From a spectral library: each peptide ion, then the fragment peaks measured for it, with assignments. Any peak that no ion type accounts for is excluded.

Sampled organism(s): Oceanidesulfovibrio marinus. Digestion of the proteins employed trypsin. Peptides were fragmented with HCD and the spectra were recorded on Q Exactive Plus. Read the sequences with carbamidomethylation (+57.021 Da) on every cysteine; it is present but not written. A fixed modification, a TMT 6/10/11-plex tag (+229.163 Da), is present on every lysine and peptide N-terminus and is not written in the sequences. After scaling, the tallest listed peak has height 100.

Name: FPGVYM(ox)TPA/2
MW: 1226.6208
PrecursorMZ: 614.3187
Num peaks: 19
120.081 7 F immonium
136.076 29 Y immonium
155.081 4 int. PG
187.107 100 y2
199.108 4 int. TP
230.170 19 intact tag
288.155 12 y3
311.105 4 int. YM(ox)
349.242 5 a1
377.238 25 b1
531.312 9 b3
602.385 10 a4
630.380 38 b4
765.450 5 a5
793.443 31 b5
876.482 6 b6-CH4SO
940.480 6 b6
977.530 4 b7-CH4SO
1041.526 5 b7
Probability: 99%

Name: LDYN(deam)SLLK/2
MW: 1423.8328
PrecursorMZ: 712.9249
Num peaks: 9
136.076 100 Y immonium
230.170 80 intact tag
315.259 11 a1
343.253 27 b1
376.275 38 y1
458.280 31 b2
689.475 48 y4
736.370 44 b4
967.565 12 y6
Probability: 95%

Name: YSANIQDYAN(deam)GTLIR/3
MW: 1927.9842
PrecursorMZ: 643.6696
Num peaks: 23
101.071 10 Q immonium
136.076 56 Y immonium
175.119 22 y1
230.170 16 intact tag
242.150 4 int. IQ
244.093 18 int. QD
357.177 5 int. IQD
393.233 5 b1
480.265 10 b2
551.302 22 b3
559.356 38 y5
637.352 9 a4
665.345 100 b4
674.383 47 y6
745.420 44 y7
750.434 6 a5
778.429 27 b5
906.489 5 b6
908.483 15 y8
1021.515 19 b7
1023.510 23 y9
1134.546 4 y10-NH3
1151.568 4 y10
Probability: 99%

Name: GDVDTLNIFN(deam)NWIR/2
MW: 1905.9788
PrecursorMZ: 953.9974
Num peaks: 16
159.091 6 W immonium
175.119 26 y1
230.170 42 intact tag
402.218 26 b2
501.288 6 b3
588.325 100 y4
616.313 35 b4
703.352 15 y5
830.446 8 b6
850.416 6 y6
944.488 15 b7
945.488 18 parent-NH3(2+)
1057.574 13 b8
1204.643 7 b9
1291.680 11 y10
1319.667 30 b10
Probability: 99%

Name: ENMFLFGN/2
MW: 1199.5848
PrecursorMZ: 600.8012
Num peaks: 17
104.053 7 M immonium
120.081 100 F immonium
133.061 46 y1
173.056 39 y2-NH3
190.082 32 y2
205.097 8 int. FG
230.170 18 intact tag
337.150 12 y3
359.212 5 b1
473.255 10 b2
576.301 5 a3
604.296 35 b3
723.369 10 a4
751.364 53 b4
836.453 7 a5
864.448 40 b5
1011.517 5 b6
Probability: 99%